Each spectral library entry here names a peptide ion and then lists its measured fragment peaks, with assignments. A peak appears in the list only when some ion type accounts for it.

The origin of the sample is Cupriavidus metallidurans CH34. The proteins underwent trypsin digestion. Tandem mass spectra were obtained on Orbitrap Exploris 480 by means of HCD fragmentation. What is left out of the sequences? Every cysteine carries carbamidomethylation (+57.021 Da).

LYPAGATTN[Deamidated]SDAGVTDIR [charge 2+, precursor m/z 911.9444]
    169.0970=31.8 internal-PA
    175.1188=23.2 y1
    200.1035=12.1 internal-AGA
    226.1180=39.6 internal-PAG
    230.1137=4.1 internal-GAT
    249.1595=35.4 a2
    277.1535=17.3 b2
    288.2027=100.0 y2
    297.1565=37.7 internal-PAGA
    301.1523=3.7 internal-AGAT
    398.2007=16.1 internal-PAGAT
    403.2320=4.3 y3
    504.2776=8.5 y4
    603.3516=4.3 y5
    660.3665=13.4 y6
    731.4031=41.7 y7
    764.8666=8.1 y16-H2O++
    765.3734=10.4 y16-H2O++ M+1
    773.8760=48.3 y16++
    846.4308=15.3 y8
    933.4635=49.9 y9
    1031.4674=5.0 y10-NH3
    1048.4913=55.0 y10
    1092.4761=15.2 b11
    1149.5394=43.1 y11
    1232.5707=6.9 y12-H2O
    1250.5854=68.6 y12
    1321.6226=18.1 y13
    1378.6426=47.9 y14
    1449.6863=24.6 y15
    1546.7206=24.1 y16
Confidence: high

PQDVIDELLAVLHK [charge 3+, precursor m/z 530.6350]
    157.1339=9.8 internal-LA-CO
    171.1131=10.8 internal-AV
    185.1286=9.8 internal-LA
    215.1019=9.3 internal-DV
    226.1192=33.6 b2
    229.1206=12.6 internal-ID
    245.0764=32.7 internal-DE
    251.1505=33.2 internal-LH
    266.1602=43.9 y2-H2O
    284.1694=84.6 y2
    341.1455=84.1 b3
    343.1611=12.2 internal-QDV
    350.2185=11.0 internal-VLH
    358.1607=14.8 internal-IDE
    397.2573=36.9 y3
    412.2180=25.9 a4
    421.2524=18.3 internal-AVLH
    440.2148=79.1 b4
    496.3242=32.8 y4
    553.2970=35.9 b5
    567.3629=100.0 y5
    668.3223=69.4 b6
    680.4453=88.7 y6
    793.5369=12.3 y7
    797.3666=53.5 b7
    882.4508=13.2 a8
    910.4612=20.0 b8
    1037.5952=11.0 y9
Confidence: high

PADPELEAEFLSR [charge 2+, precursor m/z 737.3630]
    159.0766=4.9 internal-AD-CO
    169.0968=27.6 b2
    175.1188=14.5 y1
    185.0914=8.6 internal-DP-CO
    187.0710=5.9 internal-AD
    199.1077=11.0 internal-PE-CO
    201.1230=12.7 internal-LS
    213.0865=29.8 internal-DP
    215.1390=6.1 internal-EL-CO
    227.1021=22.1 internal-PE
    243.1341=3.3 internal-EL
    262.1499=4.7 y2
    284.1238=70.1 b3
    340.1869=7.5 internal-PEL
    342.1285=8.4 internal-DPE
    375.2335=4.6 y3
    469.2296=3.3 internal-PELE
    482.2228=3.0 a5
    510.2209=6.0 b5
    522.3052=10.8 y4
    586.8022=2.7 y10-H2O++
    595.8058=11.5 y10++
    651.3439=9.2 y5
    722.3841=30.2 y6
    833.4163=4.9 y7-H2O
    851.4238=31.2 y7
    964.5057=32.8 y8
    1075.5518=4.3 y9-H2O
    1093.5513=16.1 y9
    1172.5944=3.6 y10-H2O
    1190.6029=100.0 y10
    1288.6207=3.7 y11-NH3
    1305.6348=21.0 y11
    1376.6587=15.0 y12
Confidence: high